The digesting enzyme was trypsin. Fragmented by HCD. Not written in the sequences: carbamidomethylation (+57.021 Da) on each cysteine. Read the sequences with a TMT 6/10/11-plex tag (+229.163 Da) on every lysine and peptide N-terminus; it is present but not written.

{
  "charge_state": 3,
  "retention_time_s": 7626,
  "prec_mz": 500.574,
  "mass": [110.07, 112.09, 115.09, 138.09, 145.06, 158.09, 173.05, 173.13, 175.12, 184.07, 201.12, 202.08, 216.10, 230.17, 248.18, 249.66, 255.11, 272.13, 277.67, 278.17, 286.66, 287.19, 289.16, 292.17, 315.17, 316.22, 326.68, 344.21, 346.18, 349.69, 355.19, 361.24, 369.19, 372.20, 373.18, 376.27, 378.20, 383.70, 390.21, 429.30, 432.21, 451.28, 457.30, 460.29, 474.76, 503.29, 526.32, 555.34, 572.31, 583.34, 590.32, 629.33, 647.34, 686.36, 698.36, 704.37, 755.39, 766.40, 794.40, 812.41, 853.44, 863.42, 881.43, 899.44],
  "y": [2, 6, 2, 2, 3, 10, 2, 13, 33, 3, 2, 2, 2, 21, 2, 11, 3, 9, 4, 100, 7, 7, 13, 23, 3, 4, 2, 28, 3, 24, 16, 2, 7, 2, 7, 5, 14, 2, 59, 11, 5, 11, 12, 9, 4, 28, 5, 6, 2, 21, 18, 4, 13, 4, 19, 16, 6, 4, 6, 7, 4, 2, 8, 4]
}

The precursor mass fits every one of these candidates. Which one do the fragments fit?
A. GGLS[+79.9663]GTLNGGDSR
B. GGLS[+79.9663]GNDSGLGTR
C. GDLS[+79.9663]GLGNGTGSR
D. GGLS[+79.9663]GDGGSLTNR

D
Count the b and y ions that match: 4 for A, 6 for B, 2 for C and 10 for D.

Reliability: 99%
Fragment assignments: 390.21 = y3, 175.12 = y1, 344.21 = b2, 503.29 = y4, 230.17 = intact tag, 583.34 = b5-H3PO4, 698.36 = b6-H3PO4, 590.32 = y5, 704.37 = y7, 647.34 = y6, 173.13 = internal SL-CO, 289.16 = y2, 457.30 = b3, 429.30 = a3, 158.09 = y1-NH3, 272.13 = y2-NH3, 286.66 = y5-H2O^2+, 373.18 = y3-NH3, 287.19 = b1, 812.41 = b8-H3PO4, 112.09 = Imm-R-NH3, 755.39 = b7-H3PO4, 526.32 = b4-H3PO4, 629.33 = y6-H2O, 316.22 = a2, 899.44 = b9-H3PO4, 686.36 = y7-H2O, 315.17 = y6-H2O^2+, 184.07 = internal GGS-H2O, 145.06 = internal GS, 216.10 = internal TN, 372.20 = y3-H2O, 572.31 = y5-H2O, 173.05 = internal GD, 201.12 = internal SL, 202.08 = internal GGS